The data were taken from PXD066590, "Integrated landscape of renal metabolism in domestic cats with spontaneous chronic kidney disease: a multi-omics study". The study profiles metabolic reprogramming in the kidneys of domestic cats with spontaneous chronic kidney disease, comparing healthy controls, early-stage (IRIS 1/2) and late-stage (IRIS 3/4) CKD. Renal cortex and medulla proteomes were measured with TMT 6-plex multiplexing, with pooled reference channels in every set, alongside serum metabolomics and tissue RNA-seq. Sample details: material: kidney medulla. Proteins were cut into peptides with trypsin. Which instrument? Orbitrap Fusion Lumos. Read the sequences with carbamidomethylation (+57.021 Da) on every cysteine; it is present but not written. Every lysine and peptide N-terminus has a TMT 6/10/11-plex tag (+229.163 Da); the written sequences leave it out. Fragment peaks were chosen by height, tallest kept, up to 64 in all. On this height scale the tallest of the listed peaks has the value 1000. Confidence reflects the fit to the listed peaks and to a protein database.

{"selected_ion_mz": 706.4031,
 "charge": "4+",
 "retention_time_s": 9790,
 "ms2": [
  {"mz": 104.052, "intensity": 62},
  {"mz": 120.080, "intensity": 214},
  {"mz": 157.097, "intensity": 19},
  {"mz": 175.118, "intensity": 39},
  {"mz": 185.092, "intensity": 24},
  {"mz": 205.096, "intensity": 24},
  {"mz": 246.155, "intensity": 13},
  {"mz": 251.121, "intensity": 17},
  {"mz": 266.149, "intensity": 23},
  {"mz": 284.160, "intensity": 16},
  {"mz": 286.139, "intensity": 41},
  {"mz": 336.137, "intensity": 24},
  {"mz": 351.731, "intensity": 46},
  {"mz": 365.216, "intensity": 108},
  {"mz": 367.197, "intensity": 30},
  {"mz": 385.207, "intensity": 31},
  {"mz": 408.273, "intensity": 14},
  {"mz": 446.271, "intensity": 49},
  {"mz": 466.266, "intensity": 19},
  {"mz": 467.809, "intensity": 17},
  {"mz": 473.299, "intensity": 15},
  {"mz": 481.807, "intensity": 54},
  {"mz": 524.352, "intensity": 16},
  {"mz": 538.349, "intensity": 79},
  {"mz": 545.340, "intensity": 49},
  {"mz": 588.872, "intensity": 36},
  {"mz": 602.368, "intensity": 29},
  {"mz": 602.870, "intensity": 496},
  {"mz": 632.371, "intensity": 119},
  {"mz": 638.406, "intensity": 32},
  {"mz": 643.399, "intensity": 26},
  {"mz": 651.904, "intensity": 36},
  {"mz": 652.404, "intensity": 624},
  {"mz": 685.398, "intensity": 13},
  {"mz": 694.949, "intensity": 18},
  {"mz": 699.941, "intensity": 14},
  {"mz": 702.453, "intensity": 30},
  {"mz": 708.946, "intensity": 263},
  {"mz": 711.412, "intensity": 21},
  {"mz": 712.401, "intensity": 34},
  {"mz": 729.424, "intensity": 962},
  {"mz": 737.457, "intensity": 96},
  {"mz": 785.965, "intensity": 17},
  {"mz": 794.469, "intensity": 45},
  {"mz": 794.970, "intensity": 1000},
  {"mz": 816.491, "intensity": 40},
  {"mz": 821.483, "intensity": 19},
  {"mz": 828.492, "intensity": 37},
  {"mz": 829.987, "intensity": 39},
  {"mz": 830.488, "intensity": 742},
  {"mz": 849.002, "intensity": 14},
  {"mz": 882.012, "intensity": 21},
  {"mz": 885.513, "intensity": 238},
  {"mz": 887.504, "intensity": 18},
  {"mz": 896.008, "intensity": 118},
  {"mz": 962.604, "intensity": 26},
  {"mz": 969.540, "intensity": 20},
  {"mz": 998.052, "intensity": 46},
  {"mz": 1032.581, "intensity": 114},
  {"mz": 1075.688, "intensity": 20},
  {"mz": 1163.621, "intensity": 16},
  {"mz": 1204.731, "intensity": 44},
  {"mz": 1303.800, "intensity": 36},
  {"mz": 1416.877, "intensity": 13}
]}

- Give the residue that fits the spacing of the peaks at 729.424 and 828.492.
  Between the peaks lies a gap of 99.068, matching valine (V), for which the residue mass is 99.068.

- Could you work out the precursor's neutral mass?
  It comes to 2821.583 Da, via (m/z − 1.00728) × 4.

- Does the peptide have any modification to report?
  No, none to report.

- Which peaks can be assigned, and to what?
  Imm-M	104.05
Imm-F	120.08
internal-GV	157.10
y1	175.12
internal-PS	185.09
internal-FG	205.10
y2	246.16
internal-VPS-H2O	266.15
internal-VPS	284.16
internal-LGD	286.14
internal-MFG	336.14
b2++	351.73
y7++	365.22
internal-VLGD	385.21
b3++	408.27
y4	446.27
b4++	481.81
b5++	538.35
y5	545.34
b6++	602.87
y6	632.37
b7-H2O++	643.40
b7++	652.40
b8-H2O++	699.94
b2	702.45
b8++	708.95
y7-H2O	711.41
y7-NH3	712.40
y7	729.42
b9++	737.46
b10-H2O++	785.97
b10++	794.97
b11-H2O++	821.48
y8	828.49
b11++	830.49
y9	885.51
b12++	896.01
b4	962.60
b13++	969.54
b14++	998.05
y10	1032.58
b5	1075.69
y11	1163.62
b6	1204.73
b7	1303.80
b8	1416.88

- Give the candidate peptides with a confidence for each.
  KDLFLEVLGDAMFGVPSVTVAR
Certainty: secure
Runners-up: none